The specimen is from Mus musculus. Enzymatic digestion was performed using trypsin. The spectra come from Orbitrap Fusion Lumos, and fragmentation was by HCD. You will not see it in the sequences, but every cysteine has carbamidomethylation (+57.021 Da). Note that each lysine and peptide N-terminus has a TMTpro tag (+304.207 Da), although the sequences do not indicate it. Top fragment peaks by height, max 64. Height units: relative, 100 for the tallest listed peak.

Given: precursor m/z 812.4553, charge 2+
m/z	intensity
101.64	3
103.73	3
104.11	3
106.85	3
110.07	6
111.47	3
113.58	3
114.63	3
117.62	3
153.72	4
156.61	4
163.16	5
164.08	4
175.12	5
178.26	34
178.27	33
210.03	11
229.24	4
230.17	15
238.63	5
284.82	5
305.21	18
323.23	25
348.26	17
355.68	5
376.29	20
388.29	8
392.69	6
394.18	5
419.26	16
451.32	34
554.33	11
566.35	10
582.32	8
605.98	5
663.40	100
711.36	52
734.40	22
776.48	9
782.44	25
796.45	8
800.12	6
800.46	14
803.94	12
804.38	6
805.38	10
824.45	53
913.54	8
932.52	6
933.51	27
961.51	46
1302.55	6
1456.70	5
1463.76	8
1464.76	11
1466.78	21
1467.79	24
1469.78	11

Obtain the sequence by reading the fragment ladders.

Neutral mass 1622.896 Da (precursor m/z 812.4553, 2+).

We read the y series from the C-terminus, starting from water plus a proton (19.018):
y1 451.32: +432.30 = K(+304.21)
y2 566.35: +115.03 = D
y3 663.40: +97.05 = P
y4 800.46: +137.06 = H
y5 913.54: +113.08 = L/I
Subtract the last y ion from the whole peptide (MH+): 710.36 = residues not identified by this step

b ions: N-terminus first, starting mass one proton (1.007):
b1 419.26: +418.25 = N with the terminal +304.21
b2 582.32: +163.06 = Y
b3 711.36: +129.04 = E
b4 824.45: +113.09 = L/I
b5 961.51: +137.06 = H
Gap from the last b ion to MH+ - H2O: 644.38 = residues not identified by this step

Match: NYELHPDK, calculated mass 1622.891 Da. The mass differences alone cannot distinguish L from I.

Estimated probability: 0.99
Assigned peaks: y1 451.32, y2 566.35, y3 663.40, y4 800.46, y5 913.54, b1 419.26, b2 582.32, b3 711.36, b4 824.45, b5 961.51, a2 554.33, a4 796.45, a5 933.51, precursor-NH3++ 803.94, immonium H 110.07, cleaved tag 305.21